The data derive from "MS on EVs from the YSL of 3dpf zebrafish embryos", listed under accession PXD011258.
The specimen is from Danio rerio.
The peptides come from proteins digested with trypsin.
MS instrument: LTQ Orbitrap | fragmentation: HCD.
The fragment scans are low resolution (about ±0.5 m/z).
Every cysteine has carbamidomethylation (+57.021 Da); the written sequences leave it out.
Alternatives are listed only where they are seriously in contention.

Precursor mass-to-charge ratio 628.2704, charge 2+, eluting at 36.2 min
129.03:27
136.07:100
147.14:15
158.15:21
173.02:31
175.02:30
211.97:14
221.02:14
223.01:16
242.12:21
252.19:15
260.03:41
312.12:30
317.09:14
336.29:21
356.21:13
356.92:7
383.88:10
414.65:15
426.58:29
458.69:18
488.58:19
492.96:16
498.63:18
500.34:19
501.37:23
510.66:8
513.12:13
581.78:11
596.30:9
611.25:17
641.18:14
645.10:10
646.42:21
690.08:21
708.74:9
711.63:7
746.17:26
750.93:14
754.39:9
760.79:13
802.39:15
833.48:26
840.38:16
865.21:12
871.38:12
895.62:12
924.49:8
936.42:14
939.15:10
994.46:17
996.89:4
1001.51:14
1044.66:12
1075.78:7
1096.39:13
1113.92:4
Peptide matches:
1. DGSYSTFGEHR (secure, 99%)
Modified residues: none
Formula: C53H74N16O20
Monoisotopic mass: 1254.5265 Da
Backbone bonds with an ion: 7 of 10
Species: Bos taurus
Neutral mass: 1254.526 Da
Peptide ends: one end was not made by the enzyme
Matched peaks: 175.02 (y1), 312.12 (y2), 645.10 (y5), 746.17 (y6), 833.48 (y7), 173.02 (b2), 260.03 (b3), 611.25 (b6), 158.15 (y1-NH3), 242.12 (b3-H2O), 136.07 (imm Y)